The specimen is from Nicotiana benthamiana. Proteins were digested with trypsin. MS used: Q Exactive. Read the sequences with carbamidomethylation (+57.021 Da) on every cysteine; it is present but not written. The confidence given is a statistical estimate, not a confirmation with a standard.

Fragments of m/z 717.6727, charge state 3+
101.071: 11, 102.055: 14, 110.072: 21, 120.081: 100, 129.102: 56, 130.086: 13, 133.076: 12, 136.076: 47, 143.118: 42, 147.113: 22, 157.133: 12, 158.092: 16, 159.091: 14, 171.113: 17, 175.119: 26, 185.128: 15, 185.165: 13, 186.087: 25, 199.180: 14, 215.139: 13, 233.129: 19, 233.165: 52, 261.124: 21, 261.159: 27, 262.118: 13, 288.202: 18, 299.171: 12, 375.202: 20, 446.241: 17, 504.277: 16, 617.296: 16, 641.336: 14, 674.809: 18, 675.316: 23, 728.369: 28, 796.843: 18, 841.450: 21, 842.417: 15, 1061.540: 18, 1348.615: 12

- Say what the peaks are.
  102.055 imm E, 110.072 imm H, 120.081 imm F, 136.076 imm Y, 157.133 internal AI-CO, 158.092 y1-NH3, 175.119 y1, 185.128 internal AI, 186.087 internal NA, 233.165 a2, 261.159 b2, 262.118 internal FN, 288.202 y2, 299.171 internal NAI, 375.202 b3, 446.241 b4, 504.277 y4, 617.296 y11 2+, 641.336 y5, 674.809 y12 2+, 675.316 y12 2+ isotope, 728.369 y6, 796.843 y14 2+, 841.450 y7, 1061.540 y9, 1348.615 y12

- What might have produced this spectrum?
  LFNAIDEN[Deamidated]GDGYLSHSELR
Conf.: 0.99
Competing matches: none found

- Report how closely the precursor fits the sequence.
  Expected m/z 717.6712; deviation +2.2 ppm.

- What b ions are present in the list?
  b2, b3 and b4.

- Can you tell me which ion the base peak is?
  m/z: 120.081 | Ion: imm F | Description: the immonium ion of phenylalanine